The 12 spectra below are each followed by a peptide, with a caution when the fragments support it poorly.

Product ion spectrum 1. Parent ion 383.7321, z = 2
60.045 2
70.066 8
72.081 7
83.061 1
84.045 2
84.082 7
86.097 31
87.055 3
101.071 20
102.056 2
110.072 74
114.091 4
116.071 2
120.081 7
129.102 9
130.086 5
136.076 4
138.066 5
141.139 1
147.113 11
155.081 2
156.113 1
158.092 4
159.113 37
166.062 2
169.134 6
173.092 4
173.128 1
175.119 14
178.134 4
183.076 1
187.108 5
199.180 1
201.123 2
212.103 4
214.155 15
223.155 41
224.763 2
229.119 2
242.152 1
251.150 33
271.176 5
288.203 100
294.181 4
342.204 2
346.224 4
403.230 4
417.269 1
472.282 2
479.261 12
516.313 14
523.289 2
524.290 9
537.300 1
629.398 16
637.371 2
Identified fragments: 147.113 is y1 +K | 403.230 is y4 +NAA | 516.313 is y5 +I | 251.150 is b2 +LH | 129.102 is y1-H2O | 130.086 is y1-NH3 | 201.123 is y2-NH3 | 271.176 is y3-H2O | 346.224 is b3-H2O | 223.155 is a2 | 84.082 is immonium K-NH3 | 86.097 is immonium L/I | 87.055 is immonium N | 110.072 is immonium H
Shortlist:
- LHINAAK 0.50
- HLINAAK 0.30
These differ by one swap of neighbours.

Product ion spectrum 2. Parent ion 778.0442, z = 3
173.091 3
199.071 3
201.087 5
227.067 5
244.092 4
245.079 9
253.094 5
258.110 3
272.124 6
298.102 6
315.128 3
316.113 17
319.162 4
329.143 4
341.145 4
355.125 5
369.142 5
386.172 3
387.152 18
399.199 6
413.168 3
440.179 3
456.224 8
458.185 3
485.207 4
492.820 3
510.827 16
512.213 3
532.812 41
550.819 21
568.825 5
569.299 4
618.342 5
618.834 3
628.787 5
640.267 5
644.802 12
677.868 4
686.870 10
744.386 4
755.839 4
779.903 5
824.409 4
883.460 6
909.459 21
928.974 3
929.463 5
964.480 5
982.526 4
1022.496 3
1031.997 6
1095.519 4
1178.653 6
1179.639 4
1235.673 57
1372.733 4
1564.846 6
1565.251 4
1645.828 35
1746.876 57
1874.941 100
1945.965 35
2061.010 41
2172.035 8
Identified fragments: 319.162 is y2 +D[Carbamidomethyl]K | 456.224 is y3 +H | 569.299 is y4 +L | 883.460 is y7 +SNI | 982.526 is y8 +V | 1235.673 is y11 +PGV | 618.342 is y11++ | 1372.733 is y12 +H | 686.870 is y12++ | 744.386 is y13++ +D | 779.903 is y14++ +A | 1645.828 is y15 +S | 1746.876 is y16 +T | 909.459 is y17++ +A | 1874.941 is y18 +G | 1945.965 is y19 +A | 2061.010 is y20 +D | 1095.519 is y21++ +E | 272.124 is b3 +AAE | 387.152 is b4 +D | 458.185 is b5 +A | 677.868 is y12-H2O++ | 928.974 is y18-H2O++ | 929.463 is y18-NH3++ | 964.480 is y19-H2O++ | 1022.496 is y20-NH3++ | 2172.035 is y21-H2O | 369.142 is b4-H2O | 440.179 is b5-H2O | 173.091 is int. AT | 201.087 is int. AE | 227.067 is int. ED-H2O | 244.092 is int. DAG | 245.079 is int. ED | 253.094 is int. DH | 298.102 is int. AED-H2O | 315.128 is int. DAGA | 316.113 is int. AED
Shortlist:
- AAEDAGATSADHPGVVSNILHD[Carbamidomethyl]K 0.50
- AAEDAGATSADHPGVVSNILH[Carbamidomethyl]DK 0.20
- AAEDAGATSADHPGVVSNILHDK[Carbamidomethyl] 0.05
The doubt is over which residue is modified.

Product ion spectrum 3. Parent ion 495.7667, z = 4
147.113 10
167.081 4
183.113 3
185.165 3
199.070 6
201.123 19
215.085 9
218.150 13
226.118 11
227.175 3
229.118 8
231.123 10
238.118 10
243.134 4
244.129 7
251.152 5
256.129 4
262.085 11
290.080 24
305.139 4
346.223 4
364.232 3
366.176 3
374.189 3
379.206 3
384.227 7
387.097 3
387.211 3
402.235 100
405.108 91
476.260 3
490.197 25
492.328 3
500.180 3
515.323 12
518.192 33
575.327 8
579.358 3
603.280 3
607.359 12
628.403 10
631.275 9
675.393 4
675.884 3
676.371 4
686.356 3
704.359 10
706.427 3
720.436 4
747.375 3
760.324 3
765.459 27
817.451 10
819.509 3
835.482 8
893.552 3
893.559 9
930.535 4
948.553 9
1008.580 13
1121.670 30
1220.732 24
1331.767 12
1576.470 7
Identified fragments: 147.113 is y1 +K | 218.150 is y2 +A | 402.235 is y4 +PS | 515.323 is y5 +I | 628.403 is y6 +L | 765.459 is y7 +H | 893.559 is y8 +K | 1008.580 is y9 +D | 1121.670 is y10 +L | 1220.732 is y11 +V | 675.393 is y12++ +E | 290.080 is b2 +C[Carbamidomethyl]E | 405.108 is b3 +D | 518.192 is b4 +I | 631.275 is b5 +L | 760.324 is b6 +E | 201.123 is y2-NH3 | 384.227 is y4-H2O | 1331.767 is y12-H2O | 387.097 is b3-H2O | 500.180 is b4-H2O | 262.085 is a2 | 490.197 is a4 | 603.280 is a5 | 227.175 is int. IL | 229.118 is int. DI | 238.118 is int. PSA-H2O | 243.134 is int. LE | 244.129 is int. DK | 251.152 is int. HL | 256.129 is int. PSA | 364.232 is int. HLI | 492.328 is int. KHLI
Shortlist:
- C[Carbamidomethyl]EDILEVLDKHLIPSAK 0.99

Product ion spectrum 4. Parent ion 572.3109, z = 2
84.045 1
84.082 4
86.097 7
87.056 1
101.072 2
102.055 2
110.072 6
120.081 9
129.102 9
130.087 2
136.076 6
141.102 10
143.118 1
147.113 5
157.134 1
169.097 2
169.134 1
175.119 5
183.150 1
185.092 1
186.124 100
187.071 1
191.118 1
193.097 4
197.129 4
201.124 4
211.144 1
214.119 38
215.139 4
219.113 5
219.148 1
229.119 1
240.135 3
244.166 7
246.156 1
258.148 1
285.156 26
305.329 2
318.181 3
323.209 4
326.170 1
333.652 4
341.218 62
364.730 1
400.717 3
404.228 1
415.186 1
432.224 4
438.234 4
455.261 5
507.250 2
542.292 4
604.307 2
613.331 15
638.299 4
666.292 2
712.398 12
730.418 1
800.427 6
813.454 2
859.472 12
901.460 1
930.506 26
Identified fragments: 147.113 is y1 +K | 244.166 is y2 +P | 341.218 is y3 +P | 455.261 is y4 +N | 542.292 is y5 +S | 613.331 is y6 +A | 712.398 is y7 +V | 859.472 is y8 +F | 930.506 is y9 +A | 214.119 is b2 +[Carbamidomethyl]-GV | 285.156 is b3 +A | 432.224 is b4 +F | 129.102 is y1-H2O | 130.087 is y1-NH3 | 323.209 is y3-H2O | 438.234 is y4-NH3 | 87.056 is a1 | 186.124 is a2 | 404.228 is a4 | 191.118 is int. AF-CO | 219.113 is int. AF | 318.181 is int. VAF | 84.082 is immonium K-NH3 | 120.081 is immonium F
Shortlist:
- [Carbamidomethyl]-GVAFVASNPPK 0.70

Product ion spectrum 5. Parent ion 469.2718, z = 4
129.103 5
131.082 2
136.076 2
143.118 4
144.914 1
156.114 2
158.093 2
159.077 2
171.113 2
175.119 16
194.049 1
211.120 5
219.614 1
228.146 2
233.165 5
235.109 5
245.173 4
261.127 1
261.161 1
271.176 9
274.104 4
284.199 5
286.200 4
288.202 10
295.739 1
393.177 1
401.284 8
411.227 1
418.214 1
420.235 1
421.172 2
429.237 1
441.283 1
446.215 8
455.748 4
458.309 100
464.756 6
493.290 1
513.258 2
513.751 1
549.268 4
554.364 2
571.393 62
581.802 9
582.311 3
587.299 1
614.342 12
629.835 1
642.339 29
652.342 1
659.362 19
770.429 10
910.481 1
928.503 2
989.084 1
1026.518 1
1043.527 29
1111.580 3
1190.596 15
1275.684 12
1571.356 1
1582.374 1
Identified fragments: 175.119 is y1 +R | 288.202 is y2 +L | 401.284 is y3 +L | 458.309 is y4 +G | 571.393 is y5 +L | 286.200 is y5++ | 228.146 is b2 +AR | 446.215 is b3 +W[Dioxidation] | 642.339 is b5 +PV | 770.429 is b6 +K | 429.237 is b7++ +S | 928.503 is b8 +A | 464.756 is b8++ | 1043.527 is b9 +D | 1190.596 is b10 +F | 652.342 is b11++ +L | 158.093 is y1-NH3 | 271.176 is y2-NH3 | 441.283 is y4-NH3 | 554.364 is y5-NH3 | 211.120 is b2-NH3 | 420.235 is b7-H2O++ | 910.481 is b8-H2O | 455.748 is b8-H2O++ | 513.258 is b9-H2O++ | 513.751 is b9-NH3++ | 614.342 is a5 | 131.082 is int. SA-CO | 143.118 is int. LG-CO | 159.077 is int. SA | 171.113 is int. LG | 233.165 is int. FL-CO | 261.161 is int. FL | 274.104 is int. SAD | 284.199 is int. LLG | 421.172 is int. SADF
Shortlist:
- ARW[Dioxidation]PVKSADFLLGLLR 0.90

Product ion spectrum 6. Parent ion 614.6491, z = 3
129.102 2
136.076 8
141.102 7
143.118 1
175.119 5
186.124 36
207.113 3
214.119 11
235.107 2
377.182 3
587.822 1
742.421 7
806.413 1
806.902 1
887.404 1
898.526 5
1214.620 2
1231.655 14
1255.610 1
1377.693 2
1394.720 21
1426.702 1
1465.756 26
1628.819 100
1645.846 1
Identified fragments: 175.119 is y1 +R | 742.421 is y7 | 898.526 is y8 +R | 587.822 is y10++ +FE | 1231.655 is y11 +G | 1394.720 is y12 +Y | 1465.756 is y13 +A | 1628.819 is y14 +Y | 214.119 is b2 +[Carbamidomethyl]-GV | 377.182 is b3 +Y | 1214.620 is y11-NH3 | 1377.693 is y12-NH3 | 186.124 is a2 | 207.113 is int. YA-CO | 235.107 is int. YA | 136.076 is immonium Y
Shortlist:
- [Carbamidomethyl]-GVYAYGFERPSAIQAR 0.70

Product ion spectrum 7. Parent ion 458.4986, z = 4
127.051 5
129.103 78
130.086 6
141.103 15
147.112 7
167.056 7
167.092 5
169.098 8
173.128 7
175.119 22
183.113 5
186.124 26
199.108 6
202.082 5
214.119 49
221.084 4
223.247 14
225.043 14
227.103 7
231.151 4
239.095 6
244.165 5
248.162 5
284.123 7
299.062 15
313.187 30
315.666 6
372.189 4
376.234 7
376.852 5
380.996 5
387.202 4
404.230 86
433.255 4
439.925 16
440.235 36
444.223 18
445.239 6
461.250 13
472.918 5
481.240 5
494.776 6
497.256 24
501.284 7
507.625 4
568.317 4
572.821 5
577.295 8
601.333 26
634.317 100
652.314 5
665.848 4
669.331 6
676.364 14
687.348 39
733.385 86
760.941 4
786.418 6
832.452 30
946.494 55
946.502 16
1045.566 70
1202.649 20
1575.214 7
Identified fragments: 175.119 is y1 +R | 440.235 is y3 +AH[Carbamidomethyl] | 497.256 is y4 +G | 634.317 is y5 +H | 733.385 is y6 +V | 832.452 is y7 +V | 946.494 is y8 +N | 1045.566 is y9 +V | 572.821 is y10++ +V | 601.333 is y11++ +G | 665.848 is y12++ +E | 404.230 is b4 | 501.284 is b5 +P | 315.666 is b6++ +E | 687.348 is b7 +G | 786.418 is b8 +V | 183.113 is b2-NH3 | 387.202 is b4-NH3 | 669.331 is b7-H2O | 376.234 is a4 | 186.124 is int. VN-CO | 199.108 is int. PE-CO | 214.119 is int. VN | 227.103 is int. PE | 284.123 is int. PEG | 313.187 is int. VVN
Shortlist:
- KAGFPEGVVNVVHGAH[Carbamidomethyl]R 0.50
- KAGFPEGVVNVVH[Carbamidomethyl]GAHR 0.20
The doubt is over which residue is modified.

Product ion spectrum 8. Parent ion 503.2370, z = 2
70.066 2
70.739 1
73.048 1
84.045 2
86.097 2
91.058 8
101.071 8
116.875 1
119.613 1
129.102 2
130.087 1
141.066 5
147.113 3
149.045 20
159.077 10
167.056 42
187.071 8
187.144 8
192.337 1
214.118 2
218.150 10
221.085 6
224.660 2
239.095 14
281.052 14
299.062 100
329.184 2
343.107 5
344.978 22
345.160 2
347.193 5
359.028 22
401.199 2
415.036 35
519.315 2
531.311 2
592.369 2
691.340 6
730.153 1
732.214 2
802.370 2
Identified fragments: 147.113 is y1 +K | 218.150 is y2 +A | 347.193 is y3 +E | 531.311 is y5 +AI | 691.340 is y6 +C[Carbamidomethyl] | 187.071 is b2 +GE | 129.102 is y1-H2O | 130.087 is y1-NH3 | 329.184 is y3-H2O | 802.370 is y7-NH3 | 401.199 is y7-H2O++ | 159.077 is a2 | 84.045 is immonium E-H2O | 86.097 is immonium L/I | 101.071 is immonium Q
Shortlist:
- GEQC[Carbamidomethyl]AIEAK 0.90

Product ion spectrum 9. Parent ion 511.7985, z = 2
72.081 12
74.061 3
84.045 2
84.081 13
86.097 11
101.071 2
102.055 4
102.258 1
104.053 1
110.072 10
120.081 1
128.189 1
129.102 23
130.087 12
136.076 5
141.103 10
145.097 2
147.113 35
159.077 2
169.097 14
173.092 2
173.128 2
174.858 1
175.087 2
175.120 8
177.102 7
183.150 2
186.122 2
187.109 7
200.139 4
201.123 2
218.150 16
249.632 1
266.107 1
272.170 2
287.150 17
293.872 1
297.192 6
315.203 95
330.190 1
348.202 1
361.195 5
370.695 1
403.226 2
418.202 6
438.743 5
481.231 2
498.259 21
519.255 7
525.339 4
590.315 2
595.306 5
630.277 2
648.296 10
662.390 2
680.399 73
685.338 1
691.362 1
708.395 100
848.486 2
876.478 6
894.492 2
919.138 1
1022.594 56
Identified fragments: 147.113 is y1 +K | 218.150 is y2 +A | 315.203 is y3 +P | 525.339 is y5 +PL | 662.390 is y6 +H | 361.195 is b2 +[Carbamidomethyl]-FR | 498.259 is b3 +H | 595.306 is b4 +P | 708.395 is b5 +L | 403.226 is b6++ +P | 876.478 is b7 +A | 438.743 is b7++ | 129.102 is y1-H2O | 130.087 is y1-NH3 | 200.139 is y2-H2O | 201.123 is y2-NH3 | 297.192 is y3-H2O | 481.231 is b3-NH3 | 691.362 is b5-NH3 | 177.102 is a1 | 680.399 is a5 | 848.486 is a7 | 1022.594 is p | 141.103 is int. PA-CO | 169.097 is int. PA | 348.202 is int. HPL | 84.081 is immonium K-NH3 | 86.097 is immonium L/I | 110.072 is immonium H | 120.081 is immonium F
Shortlist:
- [Carbamidomethyl]-FRHPLPAK 0.70

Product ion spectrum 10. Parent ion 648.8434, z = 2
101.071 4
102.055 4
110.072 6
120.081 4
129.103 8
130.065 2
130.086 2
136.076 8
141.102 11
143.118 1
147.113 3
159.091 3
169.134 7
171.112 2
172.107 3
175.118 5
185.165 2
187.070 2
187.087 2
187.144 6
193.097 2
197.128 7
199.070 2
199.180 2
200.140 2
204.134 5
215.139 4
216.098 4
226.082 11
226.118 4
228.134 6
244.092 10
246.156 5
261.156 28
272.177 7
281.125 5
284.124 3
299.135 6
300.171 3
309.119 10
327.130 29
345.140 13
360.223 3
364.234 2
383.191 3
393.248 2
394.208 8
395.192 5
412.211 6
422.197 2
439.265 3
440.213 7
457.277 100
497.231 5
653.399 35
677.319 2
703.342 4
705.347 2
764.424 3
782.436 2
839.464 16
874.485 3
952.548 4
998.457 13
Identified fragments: -
Shortlist: no peptide assigned

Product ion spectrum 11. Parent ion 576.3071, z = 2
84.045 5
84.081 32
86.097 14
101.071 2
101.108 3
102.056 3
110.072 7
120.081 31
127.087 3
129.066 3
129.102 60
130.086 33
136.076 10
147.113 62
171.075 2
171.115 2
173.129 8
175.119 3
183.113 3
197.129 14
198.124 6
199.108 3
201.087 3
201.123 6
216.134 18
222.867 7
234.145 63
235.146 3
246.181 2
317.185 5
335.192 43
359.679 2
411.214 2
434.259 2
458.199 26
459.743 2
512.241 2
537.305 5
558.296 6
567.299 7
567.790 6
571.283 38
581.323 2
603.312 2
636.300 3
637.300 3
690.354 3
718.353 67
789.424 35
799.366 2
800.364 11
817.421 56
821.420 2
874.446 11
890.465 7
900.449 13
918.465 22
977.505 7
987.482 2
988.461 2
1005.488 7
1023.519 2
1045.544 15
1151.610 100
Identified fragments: 147.113 is y1 +K | 234.145 is y2 +S | 335.192 is y3 +T | 434.259 is y4 +V | 581.323 is y5 +F | 458.199 is b3 +[Carbamidomethyl]-RED | 571.283 is b4 +I | 718.353 is b5 +F | 359.679 is b5++ | 817.421 is b6 +V | 918.465 is b7 +T | 459.743 is b7++ | 1005.488 is b8 +S | 129.102 is y1-H2O | 130.086 is y1-NH3 | 216.134 is y2-H2O | 317.185 is y3-H2O | 900.449 is b7-H2O | 987.482 is b8-H2O | 988.461 is b8-NH3 | 690.354 is a5 | 789.424 is a6 | 977.505 is a8 | 567.299 is p-H2O++ | 567.790 is p-NH3++ | 1151.610 is p | 173.129 is int. VT-CO | 183.113 is int. VT-H2O | 201.123 is int. VT | 84.045 is immonium E-H2O | 84.081 is immonium K-NH3 | 86.097 is immonium L/I | 101.108 is immonium K | 102.056 is immonium E | 120.081 is immonium F
Shortlist:
- [Carbamidomethyl]-REDIFVTSK 0.35
- RE[Carbamidomethyl]DIFVTSK 0.20
- RED[Carbamidomethyl]IFVTSK 0.15
The doubt is over which residue is modified.

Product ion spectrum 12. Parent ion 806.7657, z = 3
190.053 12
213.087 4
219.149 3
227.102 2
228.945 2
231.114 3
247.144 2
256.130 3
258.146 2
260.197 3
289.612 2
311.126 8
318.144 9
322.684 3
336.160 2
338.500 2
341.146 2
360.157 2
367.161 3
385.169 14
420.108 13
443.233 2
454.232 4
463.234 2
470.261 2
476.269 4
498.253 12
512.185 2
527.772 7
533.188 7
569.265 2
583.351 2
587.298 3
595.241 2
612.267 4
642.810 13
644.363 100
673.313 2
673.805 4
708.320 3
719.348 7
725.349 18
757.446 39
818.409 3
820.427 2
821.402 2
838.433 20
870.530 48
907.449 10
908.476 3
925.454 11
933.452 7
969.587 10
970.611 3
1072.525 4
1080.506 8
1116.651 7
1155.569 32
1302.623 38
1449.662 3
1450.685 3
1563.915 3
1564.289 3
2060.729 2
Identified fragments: 260.197 is y2 +LK | 476.269 is y4 +SE | 644.363 is y6 +PA | 322.684 is y6++ | 757.446 is y7 +L | 870.530 is y8 +L | 969.587 is y9 +V | 1116.651 is y10 +F | 454.232 is b4 | 569.265 is b5 +N[Deamidated] | 725.349 is b7 +GV | 838.433 is b8 +L | 925.454 is b9 +S | 1072.525 is b10 +F | 1302.623 is b12 +TE | 1449.662 is b13 +F | 708.320 is b7-NH3 | 820.427 is b8-H2O | 821.402 is b8-NH3 | 907.449 is b9-H2O | 1155.569 is b11-H2O | 219.149 is int. FV-CO | 227.102 is int. PE | 247.144 is int. FV | 256.130 is int. PAS | 341.146 is int. PEN | 385.169 is int. PASE | 498.253 is int. PASEL | 612.267 is int. PENN[Deamidated]GV
Shortlist:
- IPENN[Deamidated]GVLSFTEFVLLPASELK 0.95

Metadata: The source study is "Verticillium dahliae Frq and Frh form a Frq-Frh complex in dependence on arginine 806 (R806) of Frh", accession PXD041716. The analysed material came from Verticillium dahliae JR2. Proteins were proteolysed with trypsin. The instrument was Q Exactive HF. Processing: isotope clusters collapsed and converted to charge 1; other peaks left as measured.